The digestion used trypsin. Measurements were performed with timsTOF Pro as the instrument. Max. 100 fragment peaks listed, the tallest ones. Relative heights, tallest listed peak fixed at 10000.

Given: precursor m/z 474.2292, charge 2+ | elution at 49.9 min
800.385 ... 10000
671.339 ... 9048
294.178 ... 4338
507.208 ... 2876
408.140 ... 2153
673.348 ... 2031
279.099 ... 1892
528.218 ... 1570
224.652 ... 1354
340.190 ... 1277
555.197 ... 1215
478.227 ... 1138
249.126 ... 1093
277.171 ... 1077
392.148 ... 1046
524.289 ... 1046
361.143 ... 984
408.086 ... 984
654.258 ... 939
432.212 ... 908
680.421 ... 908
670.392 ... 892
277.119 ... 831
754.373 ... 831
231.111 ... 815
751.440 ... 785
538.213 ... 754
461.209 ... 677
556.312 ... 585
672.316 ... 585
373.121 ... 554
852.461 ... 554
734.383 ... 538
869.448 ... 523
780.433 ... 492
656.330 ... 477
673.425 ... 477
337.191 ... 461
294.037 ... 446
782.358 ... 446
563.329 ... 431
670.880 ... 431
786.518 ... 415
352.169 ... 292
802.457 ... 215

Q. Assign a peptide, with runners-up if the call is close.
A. FEDYVFK (fairly confident, 95%)

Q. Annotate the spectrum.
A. 800.39 (y6), 671.34 (y5), 294.18 (y2), 507.21 (internal EDYV), 408.14 (internal EDY), 279.10 (internal DY), 249.13 (a2), 392.15 (b3), 277.12 (b2), 556.31 (y4), 782.36 (y6-H2O)

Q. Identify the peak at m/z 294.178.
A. Ion: y2. m/z: 294.178. Corresponds to the last 2 residues (FK), charge 1+.

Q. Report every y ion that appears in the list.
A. y2, y4, y5 and y6.

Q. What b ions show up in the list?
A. b2 and b3.